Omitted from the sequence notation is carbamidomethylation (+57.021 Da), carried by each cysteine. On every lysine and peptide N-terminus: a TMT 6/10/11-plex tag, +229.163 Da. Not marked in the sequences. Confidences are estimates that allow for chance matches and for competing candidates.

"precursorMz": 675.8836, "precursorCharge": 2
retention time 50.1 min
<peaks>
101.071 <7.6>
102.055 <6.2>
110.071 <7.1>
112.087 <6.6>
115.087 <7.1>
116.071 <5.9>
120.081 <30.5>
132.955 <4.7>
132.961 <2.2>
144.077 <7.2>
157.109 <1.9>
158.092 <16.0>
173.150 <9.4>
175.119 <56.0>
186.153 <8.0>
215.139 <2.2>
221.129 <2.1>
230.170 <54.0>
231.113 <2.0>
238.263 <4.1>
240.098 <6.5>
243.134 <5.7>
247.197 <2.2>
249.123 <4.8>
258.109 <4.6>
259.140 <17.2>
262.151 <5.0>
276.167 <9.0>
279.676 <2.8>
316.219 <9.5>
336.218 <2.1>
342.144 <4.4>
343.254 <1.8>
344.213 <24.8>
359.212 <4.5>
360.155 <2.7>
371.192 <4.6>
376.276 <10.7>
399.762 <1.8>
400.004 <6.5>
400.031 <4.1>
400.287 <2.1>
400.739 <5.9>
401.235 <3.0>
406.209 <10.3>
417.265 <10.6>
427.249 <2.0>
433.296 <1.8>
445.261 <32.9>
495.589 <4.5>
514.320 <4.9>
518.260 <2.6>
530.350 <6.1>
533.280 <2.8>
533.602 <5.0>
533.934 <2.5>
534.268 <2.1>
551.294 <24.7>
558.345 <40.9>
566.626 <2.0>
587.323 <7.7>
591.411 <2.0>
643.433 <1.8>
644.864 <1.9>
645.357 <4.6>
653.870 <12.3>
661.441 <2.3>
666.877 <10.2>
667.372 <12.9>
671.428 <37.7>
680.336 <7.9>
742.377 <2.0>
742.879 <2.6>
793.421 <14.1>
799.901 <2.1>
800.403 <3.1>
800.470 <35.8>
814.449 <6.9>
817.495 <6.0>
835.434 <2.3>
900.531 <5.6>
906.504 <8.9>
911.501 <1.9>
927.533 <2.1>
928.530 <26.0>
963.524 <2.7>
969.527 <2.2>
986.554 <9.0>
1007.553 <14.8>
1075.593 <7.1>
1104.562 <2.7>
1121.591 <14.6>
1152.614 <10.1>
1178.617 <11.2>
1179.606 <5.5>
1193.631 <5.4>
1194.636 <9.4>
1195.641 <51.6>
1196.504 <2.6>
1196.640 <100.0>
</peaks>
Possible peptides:
  NTILEQFTR 0.99
Elemental formula: C57[13C]4H100N15[15N]O18
Theoretical neutral mass: 1349.7506 Da
Precursor error: +1.5 ppm
Matched intensity: 58%
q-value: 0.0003
Taxon: Rattus norvegicus
Order not fixed by the main ion series: none
Fragment matches: imm. Q 101.071 | imm. E 102.055 | imm. R-NH3 112.087 | imm. F 120.081 | y1-H2O 157.109 | y1-NH3 158.092 | y1 175.119 | int TI 215.139 | int FT-CO 221.129 | tag ion 230.170 | int FT-H2O 231.113 | int EQ-H2O 240.098 | int LE 243.134 | int FT 249.123 | int EQ 258.109 | y2-NH3 259.140 | y2 276.167 | a1 316.219 | b1 344.213 | int LEQ 371.192 | y3-NH3 406.209 | a2 417.265 | b2-H2O 427.249 | b2 445.261 | int LEQF 518.260 | a3 530.350 | y4-H2O 533.280 | y4-NH3 534.268 | y4 551.294 | b3 558.345 | a4 643.433 | p-H2O^2 666.877 | p-NH3^2 667.372 | b4 671.428 | y5 680.336 | y6 793.421 | b5 800.470 | a6 900.531 | y7 906.504 | b6-NH3 911.501 | b6 928.530 | y8 1007.553 | b7 1075.593

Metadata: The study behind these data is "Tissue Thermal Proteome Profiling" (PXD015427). The origin of the sample is Rattus norvegicus. enzyme=trypsin. Tandem mass spectra were obtained on Q Exactive by means of HCD fragmentation.